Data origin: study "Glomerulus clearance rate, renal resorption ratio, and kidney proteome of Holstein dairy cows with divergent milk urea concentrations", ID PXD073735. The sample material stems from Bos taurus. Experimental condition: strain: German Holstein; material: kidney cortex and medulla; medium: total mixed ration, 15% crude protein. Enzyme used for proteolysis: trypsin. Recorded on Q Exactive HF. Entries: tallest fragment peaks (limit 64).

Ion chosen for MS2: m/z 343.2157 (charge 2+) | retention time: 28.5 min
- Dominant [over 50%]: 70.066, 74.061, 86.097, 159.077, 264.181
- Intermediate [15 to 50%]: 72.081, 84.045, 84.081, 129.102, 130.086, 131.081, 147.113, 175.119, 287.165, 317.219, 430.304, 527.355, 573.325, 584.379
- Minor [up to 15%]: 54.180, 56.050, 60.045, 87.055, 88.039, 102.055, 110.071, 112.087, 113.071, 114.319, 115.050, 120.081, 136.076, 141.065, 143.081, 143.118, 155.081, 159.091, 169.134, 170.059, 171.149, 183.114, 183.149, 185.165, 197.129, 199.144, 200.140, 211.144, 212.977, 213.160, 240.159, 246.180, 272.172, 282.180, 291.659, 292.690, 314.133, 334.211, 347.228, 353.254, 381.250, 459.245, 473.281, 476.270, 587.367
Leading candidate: TGPLAVK
Confidence: 99%
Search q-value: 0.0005
From protein: Nucleoporin 205 (NUP205, A0A3Q1N4S4)
Species: Bos taurus
Measured neutral mass: 684.417 Da
Residues whose order the peaks leave open: none
Assignments: imm P at 70.066, imm V at 72.081, a1 at 74.061, imm K-17 at 84.081, imm L/I at 86.097, y1-18 at 129.102, y1-17 at 130.086, a2 at 131.081, b2-18 at 141.065, y1 at 147.113, int. GP at 155.081, b2 at 159.077, int. PL-28 at 183.149, int. PL at 211.144, y2 at 246.180, y5^2+ at 264.181, int. PLA at 282.180, y6^2+ at 292.690, y3 at 317.219, precursor-18^2+ at 334.211, int. PLAV at 381.250, y4 at 430.304, y5 at 527.355, y6 at 584.379